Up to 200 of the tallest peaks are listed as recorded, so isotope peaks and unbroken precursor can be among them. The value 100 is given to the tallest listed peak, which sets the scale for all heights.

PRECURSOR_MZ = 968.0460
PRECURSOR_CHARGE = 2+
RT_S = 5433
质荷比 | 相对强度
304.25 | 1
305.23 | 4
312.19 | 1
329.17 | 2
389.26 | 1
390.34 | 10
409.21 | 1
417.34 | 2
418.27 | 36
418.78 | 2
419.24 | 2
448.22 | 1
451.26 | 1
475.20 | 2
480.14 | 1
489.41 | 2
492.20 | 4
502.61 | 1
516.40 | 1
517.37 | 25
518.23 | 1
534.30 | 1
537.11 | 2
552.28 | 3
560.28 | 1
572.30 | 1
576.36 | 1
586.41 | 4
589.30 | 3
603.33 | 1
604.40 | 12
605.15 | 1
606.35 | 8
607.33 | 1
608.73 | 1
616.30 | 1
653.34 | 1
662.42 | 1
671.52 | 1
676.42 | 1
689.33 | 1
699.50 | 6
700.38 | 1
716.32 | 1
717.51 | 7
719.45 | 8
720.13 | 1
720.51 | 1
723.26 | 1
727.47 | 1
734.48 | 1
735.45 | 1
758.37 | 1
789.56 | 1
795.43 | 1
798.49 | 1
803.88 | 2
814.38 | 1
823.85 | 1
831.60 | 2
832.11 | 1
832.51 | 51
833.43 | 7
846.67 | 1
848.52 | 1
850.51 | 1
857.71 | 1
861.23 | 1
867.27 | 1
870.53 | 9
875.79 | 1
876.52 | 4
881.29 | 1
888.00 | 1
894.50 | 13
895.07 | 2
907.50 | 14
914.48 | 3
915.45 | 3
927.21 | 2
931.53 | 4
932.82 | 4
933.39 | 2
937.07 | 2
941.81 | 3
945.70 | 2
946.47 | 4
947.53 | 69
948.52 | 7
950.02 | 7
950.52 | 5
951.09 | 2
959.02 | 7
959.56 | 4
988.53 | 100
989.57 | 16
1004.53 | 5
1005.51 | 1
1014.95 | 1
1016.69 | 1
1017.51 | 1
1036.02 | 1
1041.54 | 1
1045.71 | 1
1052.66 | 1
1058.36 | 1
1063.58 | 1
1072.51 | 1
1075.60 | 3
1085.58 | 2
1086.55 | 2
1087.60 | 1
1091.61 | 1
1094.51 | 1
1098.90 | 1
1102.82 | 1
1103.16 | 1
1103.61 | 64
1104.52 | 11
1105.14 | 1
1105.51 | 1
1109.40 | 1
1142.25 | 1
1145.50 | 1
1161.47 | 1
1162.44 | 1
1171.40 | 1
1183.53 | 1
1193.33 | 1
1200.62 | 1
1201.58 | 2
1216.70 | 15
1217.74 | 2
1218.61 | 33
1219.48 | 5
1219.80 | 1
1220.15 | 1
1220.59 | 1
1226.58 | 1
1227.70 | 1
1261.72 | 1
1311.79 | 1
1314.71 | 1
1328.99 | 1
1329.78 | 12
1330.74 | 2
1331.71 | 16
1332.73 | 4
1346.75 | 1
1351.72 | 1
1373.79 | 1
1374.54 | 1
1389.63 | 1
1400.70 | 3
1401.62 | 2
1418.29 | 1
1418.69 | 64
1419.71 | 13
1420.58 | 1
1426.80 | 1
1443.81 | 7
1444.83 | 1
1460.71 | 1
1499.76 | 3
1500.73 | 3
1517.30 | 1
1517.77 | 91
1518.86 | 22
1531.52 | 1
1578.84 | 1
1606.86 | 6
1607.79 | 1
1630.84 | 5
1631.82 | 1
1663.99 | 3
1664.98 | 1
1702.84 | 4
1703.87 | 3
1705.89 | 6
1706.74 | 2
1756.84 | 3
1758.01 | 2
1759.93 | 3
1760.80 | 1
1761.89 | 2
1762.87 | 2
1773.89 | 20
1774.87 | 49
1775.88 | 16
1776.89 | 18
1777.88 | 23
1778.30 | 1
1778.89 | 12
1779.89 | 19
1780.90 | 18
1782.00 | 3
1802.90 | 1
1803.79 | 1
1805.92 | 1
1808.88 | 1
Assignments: {"492.20": "y(4)", "606.35": "y(5)", "719.45": "y(6)", "931.53": "y(8)", "988.53": "y(9)", "1103.61": "y(10)", "552.28": "y(10)++", "1218.61": "y(11)", "1331.71": "y(12)", "1418.69": "y(13)", "1517.77": "y(14)", "418.27": "b(1)", "517.37": "b(2)", "604.40": "b(3)", "717.51": "b(4)", "947.53": "b(6)", "1004.53": "b(7)", "1216.70": "b(9)", "1329.78": "b(10)", "1443.81": "b(11)", "1606.86": "b(12)", "1663.99": "b(13)", "475.20": "y(4)-NH3", "589.30": "y(5)-NH3", "914.48": "y(8)-NH3", "1400.70": "y(13)-H2O", "1499.76": "y(14)-H2O", "586.41": "b(3)-H2O", "699.50": "b(4)-H2O", "390.34": "a(1)", "1075.60": "a(8)", "832.51": "y(7) or b(5)", "959.02": "p-H2O++", "518.23": "b(2) isotope", "607.33": "y(5) isotope", "700.38": "b(4)-H2O isotope", "948.52": "b(6) isotope", "989.57": "y(9) isotope", "1005.51": "b(7) isotope", "1104.52": "y(10) isotope", "1217.74": "b(9) isotope", "1219.48": "y(11) isotope", "1330.74": "b(10) isotope", "1332.73": "y(12) isotope", "1419.71": "y(13) isotope", "1444.83": "b(11) isotope", "1518.86": "y(14) isotope", "1607.79": "b(12) isotope", "1664.98": "b(13) isotope"}
Top candidate: [+304.2071]-IVSIDDGVLLNYGPR - 0.99
PTMs: a TMTpro tag on the N-terminus
Chemical formula: C81[13C]7H144N20[15N]2O26
Calculated monoisotopic mass: 1934.0798 Da
Precursor mass error: -1.2 ppm
Intensity explained: 65%
Backbone bonds with an ion: 12 of 14
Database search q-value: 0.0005
Protein match: Heme ABC transporter, cell surface heme and hemoprotein receptor HmuT (KY5_2270, A0A291Q6W2)
Position in protein: 306-320
Neutral mass: 1934.077 Da

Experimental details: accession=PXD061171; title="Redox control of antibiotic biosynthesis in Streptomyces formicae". Sample organism: Streptomyces formicae. Sample conditions: material: whole-cell biomass; medium: SFM agar; time: 5 days growth. Digestion: trypsin. Instrument and fragmentation method: Orbitrap Eclipse, CID. MS2 resolution: low (0.5 m/z tolerance).